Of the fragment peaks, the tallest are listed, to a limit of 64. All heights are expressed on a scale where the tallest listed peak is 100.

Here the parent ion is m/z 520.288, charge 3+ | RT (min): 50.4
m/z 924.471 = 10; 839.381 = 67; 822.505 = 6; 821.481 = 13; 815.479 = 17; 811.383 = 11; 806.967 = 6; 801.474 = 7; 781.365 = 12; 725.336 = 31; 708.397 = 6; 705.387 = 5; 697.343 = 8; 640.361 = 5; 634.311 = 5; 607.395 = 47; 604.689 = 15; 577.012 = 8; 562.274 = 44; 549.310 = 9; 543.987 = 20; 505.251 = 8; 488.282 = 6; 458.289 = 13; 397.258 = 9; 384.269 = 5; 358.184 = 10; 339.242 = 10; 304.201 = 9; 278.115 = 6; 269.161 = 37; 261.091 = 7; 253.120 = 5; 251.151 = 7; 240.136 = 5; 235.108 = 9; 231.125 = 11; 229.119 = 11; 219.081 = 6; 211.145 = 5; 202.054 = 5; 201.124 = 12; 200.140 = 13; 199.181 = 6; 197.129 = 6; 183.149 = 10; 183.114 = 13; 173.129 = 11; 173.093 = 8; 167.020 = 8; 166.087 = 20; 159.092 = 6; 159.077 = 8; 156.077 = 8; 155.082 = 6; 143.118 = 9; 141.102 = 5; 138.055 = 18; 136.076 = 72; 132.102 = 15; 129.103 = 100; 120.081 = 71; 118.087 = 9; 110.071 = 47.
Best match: RSNFGYNIPLKHL (confident, 99%)
Mods: none; Molecular formula: C72H111N21O18; Share of listed intensity explained: 52%; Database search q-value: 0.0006; Source protein: Proteasome subunit alpha type-3 (PSMA3, P25788); Position in protein: 100-112; Organism: Homo sapiens; Measured neutral mass: 1557.842 Da; Order not fixed by the main ion series: R1-N3, P9-L10
Fragment assignments:
m/z 924.471 = 10 ?; 839.381 = 67 b7; 822.505 = 6 ?; 821.481 = 13 ?; 815.479 = 17 ?; 811.383 = 11 a7; 806.967 = 6 ?; 801.474 = 7 ?; 781.365 = 12 ?; 725.336 = 31 b6; 708.397 = 6 ?; 705.387 = 5 ?; 697.343 = 8 a6; 640.361 = 5 ?; 634.311 = 5 ?; 607.395 = 47 y5; 604.689 = 15 ?; 577.012 = 8 ?; 562.274 = 44 b5; 549.310 = 9 ?; 543.987 = 20 ?; 505.251 = 8 b4; 488.282 = 6 ?; 458.289 = 13 ?; 397.258 = 9 y3; 384.269 = 5 ?; 358.184 = 10 b3; 339.242 = 10 int. PLK; 304.201 = 9 y5(2+); 278.115 = 6 int. YN; 269.161 = 37 y2; 261.091 = 7 ?; 253.120 = 5 ?; 251.151 = 7 y2-H2O; 240.136 = 5 ?; 235.108 = 9 ?; 231.125 = 11 ?; 229.119 = 11 ?; 219.081 = 6 ?; 211.145 = 5 int. IP; 202.054 = 5 ?; 201.124 = 12 ?; 200.140 = 13 ?; 199.181 = 6 ?; 197.129 = 6 ?; 183.149 = 10 int. IP-CO; 183.114 = 13 ?; 173.129 = 11 ?; 173.093 = 8 ?; 167.020 = 8 ?; 166.087 = 20 ?; 159.092 = 6 ?; 159.077 = 8 ?; 156.077 = 8 ?; 155.082 = 6 ?; 143.118 = 9 ?; 141.102 = 5 ?; 138.055 = 18 ?; 136.076 = 72 immonium Y; 132.102 = 15 y1; 129.103 = 100 ?; 120.081 = 71 immonium F; 118.087 = 9 ?; 110.071 = 47 immonium H.

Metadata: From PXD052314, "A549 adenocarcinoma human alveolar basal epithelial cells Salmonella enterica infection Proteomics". Species listed for the study: Escherichia coli and Homo sapiens. Sample details: strain: A549; material: cells. Peptides analyzed as is, no protease digest. The spectra come from Orbitrap Exploris 480, and fragmentation was by HCD.